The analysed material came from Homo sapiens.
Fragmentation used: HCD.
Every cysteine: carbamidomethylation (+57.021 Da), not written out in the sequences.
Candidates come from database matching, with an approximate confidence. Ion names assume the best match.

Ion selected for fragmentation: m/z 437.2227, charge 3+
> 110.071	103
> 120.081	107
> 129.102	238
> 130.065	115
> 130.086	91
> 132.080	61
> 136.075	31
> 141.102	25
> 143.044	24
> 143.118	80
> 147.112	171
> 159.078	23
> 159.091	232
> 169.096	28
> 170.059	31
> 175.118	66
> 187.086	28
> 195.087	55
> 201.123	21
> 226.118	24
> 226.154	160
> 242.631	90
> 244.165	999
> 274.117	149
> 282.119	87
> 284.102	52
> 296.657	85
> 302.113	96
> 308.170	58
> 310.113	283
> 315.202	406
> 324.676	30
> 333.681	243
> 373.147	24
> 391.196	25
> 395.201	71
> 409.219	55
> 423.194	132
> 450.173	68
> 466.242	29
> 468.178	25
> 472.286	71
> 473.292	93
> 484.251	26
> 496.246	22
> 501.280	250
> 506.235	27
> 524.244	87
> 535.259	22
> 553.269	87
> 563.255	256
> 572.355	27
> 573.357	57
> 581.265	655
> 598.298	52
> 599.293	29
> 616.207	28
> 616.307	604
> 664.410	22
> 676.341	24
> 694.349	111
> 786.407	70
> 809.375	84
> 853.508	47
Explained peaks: 147.112 y1 +K, 244.165 y2 +P, 315.202 y3 +A, 501.280 y4 +W, 616.307 y5 +D, 786.407 y7 +GI, 310.113 b3 +N[Deamidated]GH, 423.194 b4 +I, 524.244 b5 +T, 581.265 b6 +G, 694.349 b7 +I, 809.375 b8 +D, 129.102 y1-H2O, 130.086 y1-NH3, 226.154 y2-H2O, 484.251 y4-NH3, 242.631 y4-NH3++, 598.298 y5-H2O, 506.235 b5-H2O, 563.255 b6-H2O, 676.341 b7-H2O, 282.119 a3, 395.201 a4, 496.246 a5, 553.269 a6, 141.102 internal AP-CO, 169.096 internal AP, 195.087 internal GH, 274.117 internal DW-CO, 302.113 internal DW, 308.170 internal GHI, 373.147 internal DWA, 409.219 internal GHIT, 110.071 Imm-H, 159.091 Imm-W
Peptide candidates:
1) N[Deamidated]GHITGIDWAPK (0.99)
Elemental formula: C59H88N16O18
Error: +0.0 ppm
Matched intensity: 79%
Observed mass: 1308.646 Da
Order not shown by the fragments: N1-H3